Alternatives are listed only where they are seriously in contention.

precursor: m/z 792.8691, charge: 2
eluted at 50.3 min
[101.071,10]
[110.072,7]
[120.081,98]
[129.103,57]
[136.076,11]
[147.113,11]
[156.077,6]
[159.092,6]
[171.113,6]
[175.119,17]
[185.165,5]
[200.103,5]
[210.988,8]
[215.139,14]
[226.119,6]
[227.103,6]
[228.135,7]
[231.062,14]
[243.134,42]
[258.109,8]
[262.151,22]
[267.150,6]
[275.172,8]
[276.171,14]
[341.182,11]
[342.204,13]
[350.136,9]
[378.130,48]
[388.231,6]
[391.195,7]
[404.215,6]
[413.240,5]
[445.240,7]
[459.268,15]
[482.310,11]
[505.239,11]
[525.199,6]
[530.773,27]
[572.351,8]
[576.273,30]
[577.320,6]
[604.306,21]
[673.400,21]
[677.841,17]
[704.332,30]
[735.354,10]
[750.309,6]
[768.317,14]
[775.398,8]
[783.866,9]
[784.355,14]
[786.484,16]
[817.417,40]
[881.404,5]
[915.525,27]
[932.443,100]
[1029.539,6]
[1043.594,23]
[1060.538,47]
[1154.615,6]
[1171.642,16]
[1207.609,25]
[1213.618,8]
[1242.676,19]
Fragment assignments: y8 = 932.443 | F immonium = 120.081 | b3 = 378.130 | y9 = 1060.538 | y7 = 817.417 | y5 = 576.273 | y6 = 704.332 | y9^2 = 530.773 | y10 = 1207.609 | y2 = 262.151 | y10^2 = 604.306 | y1 = 175.119 | y11^2 = 677.841 | b2 = 231.062 | p-17^2 = 784.355 | internal-FK = 276.171 | b6 = 768.317 | y4 = 505.239 | y12^2 = 735.354 | Q immonium = 101.071 | a3 = 350.136 | p-18^2 = 783.866 | y3 = 391.195 | b6-18 = 750.309 | b4 = 525.199 | b7 = 881.404 | internal-QA = 200.103
Proposed peptides:
1. DDFFKDLQANESR, confident, 99%
PTMs: none
Elemental formula: C68H101N19O25
Intensity explained: 59%
Backbone bonds with an ion: 12 of 12
Specificity: one end was not made by the enzyme
Stretches of unproven order: none

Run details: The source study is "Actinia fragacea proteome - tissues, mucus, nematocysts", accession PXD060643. Sample: Actinia fragacea. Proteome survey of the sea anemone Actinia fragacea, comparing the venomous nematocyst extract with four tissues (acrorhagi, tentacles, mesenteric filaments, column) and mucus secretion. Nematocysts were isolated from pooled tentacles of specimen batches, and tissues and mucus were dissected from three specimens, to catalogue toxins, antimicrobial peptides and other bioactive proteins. Recorded for this sample: extract: SDT buffer protein extract, trypsin digest. The proteins underwent trypsin digestion. Spectra from Q Exactive HF, fragmentation method HCD.